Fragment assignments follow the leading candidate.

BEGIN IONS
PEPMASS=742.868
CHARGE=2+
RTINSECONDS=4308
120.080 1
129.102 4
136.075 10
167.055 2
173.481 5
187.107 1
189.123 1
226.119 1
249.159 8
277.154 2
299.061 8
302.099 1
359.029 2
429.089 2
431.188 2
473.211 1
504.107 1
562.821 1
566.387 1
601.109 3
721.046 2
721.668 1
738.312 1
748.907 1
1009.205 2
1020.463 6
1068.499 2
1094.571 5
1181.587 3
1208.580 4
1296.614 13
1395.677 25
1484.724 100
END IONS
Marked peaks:
189.123  y2 +VA
1208.580  y11
277.154  b2 +YL
1068.499  b9
1181.587  b10 +I
1296.614  b11 +D
1395.677  b12 +V
431.188  b4-H2O
249.159  a2
1484.724  p
302.099  internal GDE
120.080  imm. F
136.075  imm. Y
Best hit: YLGDEFKSQIDVA [probable, 90%]
Modified residues: none; Elemental formula: C67H101N15O23; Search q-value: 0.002; From protein: Regulator of nonsense transcripts 1 (UPF1, Q92900); Precursor neutral mass: 1483.721 Da

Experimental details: Organism of origin: Homo sapiens. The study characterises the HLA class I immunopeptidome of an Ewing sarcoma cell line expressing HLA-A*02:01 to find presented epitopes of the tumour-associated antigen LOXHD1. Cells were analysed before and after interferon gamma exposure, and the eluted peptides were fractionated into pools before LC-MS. Experimental condition: run type: fraction series; strain: SK-N-MC expressing HLA-A*02:01; material: cells; health: Ewing sarcoma; treatment: untreated; extract: HLA class I peptides (bb7.2 immunoprecipitation); fraction: 2. Prep note: protease digestion skipped. Spectrometer: Orbitrap Fusion.